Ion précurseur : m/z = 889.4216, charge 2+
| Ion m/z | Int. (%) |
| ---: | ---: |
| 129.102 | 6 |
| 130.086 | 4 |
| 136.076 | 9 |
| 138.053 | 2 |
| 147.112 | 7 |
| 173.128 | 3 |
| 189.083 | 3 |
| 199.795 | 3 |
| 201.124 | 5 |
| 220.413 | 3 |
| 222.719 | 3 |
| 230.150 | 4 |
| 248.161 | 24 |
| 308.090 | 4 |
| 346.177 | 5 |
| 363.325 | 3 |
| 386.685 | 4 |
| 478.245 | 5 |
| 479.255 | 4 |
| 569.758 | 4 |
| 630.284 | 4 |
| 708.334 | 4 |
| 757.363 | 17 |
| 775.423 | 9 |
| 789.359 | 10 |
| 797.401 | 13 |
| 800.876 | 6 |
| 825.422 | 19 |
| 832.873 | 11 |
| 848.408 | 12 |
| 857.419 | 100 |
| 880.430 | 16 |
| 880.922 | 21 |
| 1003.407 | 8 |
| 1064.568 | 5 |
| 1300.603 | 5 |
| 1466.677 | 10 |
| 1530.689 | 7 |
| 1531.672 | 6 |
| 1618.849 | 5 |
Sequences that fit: {"ISYGNDALM(+15.99)PSLTETK with a sodium ion in place of a proton (+21.982 Da); the site is not settled": "40%"}
Precursor neutral mass: 1776.829 Da
Ion assignments:
y1-H2O 129.102
y1-NH3 130.086
immonium Y 136.076
y1 147.112
a2 173.128
b2 201.124
y2-H2O 230.150
y2 248.161
b3-H2O 346.177
y4 478.245
y14-CH4SO^2 757.363
y7 775.423
y14^2 789.359
y15-CH4SO^2 800.876
y15^2 832.873
prec-CH4SO^2 857.419
prec-H2O^2 880.430
prec-NH3^2 880.922
b9 1003.407
b12 1300.603
b14-CH4SO 1466.677
b14 1530.689

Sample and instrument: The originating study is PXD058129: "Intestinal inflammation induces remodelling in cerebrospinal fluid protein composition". The sample was prepared from Mus musculus. Recorded for this sample: material: cerebrospinal fluid; extract: ENRICH-iST bead enrichment. Proteolysis was carried out with trypsin. What were the spectra measured on? Q Exactive.